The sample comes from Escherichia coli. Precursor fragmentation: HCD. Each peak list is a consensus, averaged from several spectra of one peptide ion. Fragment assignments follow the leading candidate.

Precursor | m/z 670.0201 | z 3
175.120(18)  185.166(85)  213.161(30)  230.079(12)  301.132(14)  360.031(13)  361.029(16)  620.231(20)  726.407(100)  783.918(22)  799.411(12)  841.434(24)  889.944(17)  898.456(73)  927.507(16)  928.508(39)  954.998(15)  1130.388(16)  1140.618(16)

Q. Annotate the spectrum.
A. 175.12 -> y1; 185.17 -> a2; 213.16 -> b2; 230.08 -> int ND; 726.41 -> y12²⁺; 783.92 -> y13²⁺; 799.41 -> y6; 841.43 -> y14²⁺; 889.94 -> y15-NH3²⁺; 898.46 -> y15²⁺; 927.51 -> y7; 955.00 -> y16²⁺; 1140.62 -> y9

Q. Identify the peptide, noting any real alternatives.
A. VLNDDPTLNVKEETKHR
Probability correct: 99%

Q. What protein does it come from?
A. HTH-type transcriptional regulator EbgR (ebgR, P06846), residues 21 to 37.

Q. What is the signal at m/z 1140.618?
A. m/z 1140.618 is assigned as y9, that is, the last 9 residues (NVKEETKHR), charge 1+.

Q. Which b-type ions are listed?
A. b2.